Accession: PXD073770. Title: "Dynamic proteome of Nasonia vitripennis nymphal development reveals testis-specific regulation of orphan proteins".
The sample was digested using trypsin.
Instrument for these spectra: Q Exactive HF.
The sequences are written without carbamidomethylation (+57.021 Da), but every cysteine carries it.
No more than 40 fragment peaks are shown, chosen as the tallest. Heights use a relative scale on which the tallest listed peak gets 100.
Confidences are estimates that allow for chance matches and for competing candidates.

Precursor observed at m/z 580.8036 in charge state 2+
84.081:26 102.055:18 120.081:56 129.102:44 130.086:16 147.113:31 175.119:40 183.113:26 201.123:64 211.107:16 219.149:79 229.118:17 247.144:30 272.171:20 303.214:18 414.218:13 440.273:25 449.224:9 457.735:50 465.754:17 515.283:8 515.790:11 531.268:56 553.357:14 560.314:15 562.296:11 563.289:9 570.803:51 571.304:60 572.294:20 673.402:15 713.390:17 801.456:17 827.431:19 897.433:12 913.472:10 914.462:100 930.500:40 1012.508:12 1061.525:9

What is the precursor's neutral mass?
Using (m/z − 1.00728) × 2, the mass is 1159.593 Da.

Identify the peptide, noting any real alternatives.
VFSNCIHKR [high, 99%]

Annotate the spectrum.
y1: 175.119
y2: 303.214
y3: 440.273
y4: 553.357
y5: 713.390
y6: 827.431
y6^2: 414.218
y7: 914.462
y7^2: 457.735
y8: 1061.525
y8^2: 531.268
b2: 247.144
y7-17: 897.433
y7-17^2: 449.224
a2: 219.149
precursor-17^2: 572.294
imm K-17: 84.081
imm F: 120.081